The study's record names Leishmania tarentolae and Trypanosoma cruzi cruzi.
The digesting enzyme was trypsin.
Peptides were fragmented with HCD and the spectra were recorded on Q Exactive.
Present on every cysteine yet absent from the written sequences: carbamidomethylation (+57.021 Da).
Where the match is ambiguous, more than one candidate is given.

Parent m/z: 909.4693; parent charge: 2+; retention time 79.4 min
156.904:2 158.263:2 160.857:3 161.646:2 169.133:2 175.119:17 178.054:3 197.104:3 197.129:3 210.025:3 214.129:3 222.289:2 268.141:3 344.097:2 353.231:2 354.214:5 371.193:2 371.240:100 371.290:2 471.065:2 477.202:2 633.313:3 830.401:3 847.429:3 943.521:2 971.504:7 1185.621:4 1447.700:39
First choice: GRAYANPAAVPYTDPVR
Confidence: 90%
Alternative assignments: none close
Mods: none
Formula: C81H124N24O24
Calculated monoisotopic mass: 1816.9220 Da
Precursor error: +1.1 ppm
Backbone bonds with an ion: 5 of 16
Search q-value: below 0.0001
Observed mass: 1816.924 Da
Order not fixed by the main ion series: G1-R2, A3-N6, P7-V10, P11-D14, P15-V16
Marked peaks:
156.904 2 n/a
158.263 2 n/a
160.857 3 n/a
161.646 2 n/a
169.133 2 int(VP-CO)
175.119 17 y1
178.054 3 n/a
197.104 3 b2-NH3
197.129 3 int(VP)
210.025 3 n/a
214.129 3 b2
222.289 2 n/a
268.141 3 b3-NH3
344.097 2 n/a
353.231 2 y3-H2O
354.214 5 y3-NH3
371.193 2 n/a
371.240 100 y3
371.290 2 n/a
471.065 2 n/a
477.202 2 n/a
633.313 3 b6
830.401 3 y7-NH3
847.429 3 y7
943.521 2 n/a
971.504 7 b10
1185.621 4 y11
1447.700 39 b14